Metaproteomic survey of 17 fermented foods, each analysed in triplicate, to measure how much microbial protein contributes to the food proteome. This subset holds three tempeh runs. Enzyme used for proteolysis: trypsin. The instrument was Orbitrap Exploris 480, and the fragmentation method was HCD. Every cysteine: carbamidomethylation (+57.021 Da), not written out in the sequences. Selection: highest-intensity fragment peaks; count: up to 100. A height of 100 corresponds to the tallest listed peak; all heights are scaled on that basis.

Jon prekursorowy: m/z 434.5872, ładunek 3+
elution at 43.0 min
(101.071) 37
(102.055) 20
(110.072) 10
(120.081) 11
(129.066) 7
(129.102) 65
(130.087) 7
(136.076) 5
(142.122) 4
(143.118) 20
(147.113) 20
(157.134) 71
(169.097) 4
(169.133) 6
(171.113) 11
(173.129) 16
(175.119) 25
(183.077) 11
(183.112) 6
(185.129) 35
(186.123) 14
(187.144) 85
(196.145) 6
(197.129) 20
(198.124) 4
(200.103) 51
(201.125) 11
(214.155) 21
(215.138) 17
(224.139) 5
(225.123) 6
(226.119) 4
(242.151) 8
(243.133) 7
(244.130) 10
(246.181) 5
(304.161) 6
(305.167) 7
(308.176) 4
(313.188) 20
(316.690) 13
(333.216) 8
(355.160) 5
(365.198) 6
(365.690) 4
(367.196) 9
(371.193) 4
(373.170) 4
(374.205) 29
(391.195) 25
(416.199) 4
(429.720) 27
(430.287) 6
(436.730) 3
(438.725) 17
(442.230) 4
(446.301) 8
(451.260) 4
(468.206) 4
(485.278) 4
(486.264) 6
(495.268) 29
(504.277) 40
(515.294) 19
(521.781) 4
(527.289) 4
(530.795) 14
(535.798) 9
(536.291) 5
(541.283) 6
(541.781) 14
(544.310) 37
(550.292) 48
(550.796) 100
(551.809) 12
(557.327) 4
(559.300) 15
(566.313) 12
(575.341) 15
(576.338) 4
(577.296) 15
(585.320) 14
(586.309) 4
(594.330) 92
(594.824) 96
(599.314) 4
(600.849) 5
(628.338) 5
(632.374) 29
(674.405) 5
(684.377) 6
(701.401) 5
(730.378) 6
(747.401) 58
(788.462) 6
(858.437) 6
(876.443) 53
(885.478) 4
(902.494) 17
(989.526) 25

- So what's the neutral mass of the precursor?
  The calculation (m/z − 1.00728) × 3 returns 1300.740 Da.

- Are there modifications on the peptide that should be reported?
  Nope.

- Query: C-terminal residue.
  It is lysine (K).

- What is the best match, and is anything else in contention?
  TIGKNNVEISVK
P(correct): 0.99

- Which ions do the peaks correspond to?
  102.055 is imm(E); 129.102 is y1-H2O; 130.087 is y1-NH3; 147.113 is y1; 187.144 is a2; 197.129 is b2-H2O; 215.138 is b2; 246.181 is y2; 333.216 is y3; 446.301 is y4; 485.278 is b9 2+; 535.798 is y10-NH3 2+; 544.310 is y10 2+; 557.327 is y5-H2O; 575.341 is y5; 600.849 is y11 2+; 628.338 is b6; 674.405 is y6; 788.462 is y7; 885.478 is y8-NH3; 902.494 is y8
Further peaks fit a co-eluting peptide: LAQIENKLSER, charge 3, m/z 434.25; its peaks: 175.119 is y1; 185.129 is b2; 304.161 is y2; 313.188 is b3; 391.195 is y3; 504.277 is y4; 632.374 is y5